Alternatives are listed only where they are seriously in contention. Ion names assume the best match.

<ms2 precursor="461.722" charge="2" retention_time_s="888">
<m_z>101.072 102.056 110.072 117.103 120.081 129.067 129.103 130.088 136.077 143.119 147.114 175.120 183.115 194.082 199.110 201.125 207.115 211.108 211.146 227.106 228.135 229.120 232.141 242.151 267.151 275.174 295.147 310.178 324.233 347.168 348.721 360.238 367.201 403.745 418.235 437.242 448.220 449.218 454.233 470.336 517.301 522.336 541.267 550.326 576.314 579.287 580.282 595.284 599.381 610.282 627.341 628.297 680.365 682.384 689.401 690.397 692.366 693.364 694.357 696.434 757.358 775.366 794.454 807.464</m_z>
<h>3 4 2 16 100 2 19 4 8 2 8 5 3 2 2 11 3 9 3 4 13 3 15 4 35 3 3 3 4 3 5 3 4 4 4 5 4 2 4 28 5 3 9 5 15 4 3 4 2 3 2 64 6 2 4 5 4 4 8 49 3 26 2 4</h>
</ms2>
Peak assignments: 147.114 = y(1); 310.178 = y(2); 367.201 = y(3); 454.233 = y(4); 541.267 = y(5); 628.297 = y(6); 775.366 = y(7); 295.147 = b(2); 129.103 = y(1)-H2O; 130.088 = y(1)-NH3; 610.282 = y(6)-H2O; 757.358 = y(7)-H2O; 267.151 = a(2); 120.081 = imm. F; 136.077 = imm. Y
Candidate peptides:
#1 FFSSSGYK, probability 0.99
Mods: none
Calculated monoisotopic mass: 921.4232 Da
Share of listed intensity explained: 49%
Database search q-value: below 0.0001
From protein: Phosphoglucosamine mutase (glmM, A0A8S0WEQ4)
Residues: 111-118
Organism: Acididesulfobacillus acetoxydans
Residues the ladder does not order: none
Probable second peptide in the scan: KSSFELLSEGRK, charge 3, m/z 460.92; its peaks: 360.238 = y(3); 576.314 = y(5); 689.401 = y(6); 692.366 = b(6)

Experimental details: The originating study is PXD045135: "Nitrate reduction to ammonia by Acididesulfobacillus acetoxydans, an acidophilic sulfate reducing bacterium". Species sampled: Acididesulfobacillus acetoxydans. Cells sonicated, proteins reduced, alkylated, captured by protein aggregation capture, trypsin digested, C8 cleanup; nanoLC EASY-nLC1000 C18 50 min gradient, Orbitrap Exploris 480 DDA, MaxQuant LFQ. Sample conditions: strain: DSM 29876; material: cells; medium: anoxic basal medium with glycerol and yeast extract; time: mid-exponential phase; treatment: nitrate as electron acceptor (20 mM nitrate). The peptides come from proteins digested with trypsin. The spectra come from Orbitrap Exploris 480, and fragmentation was by HCD.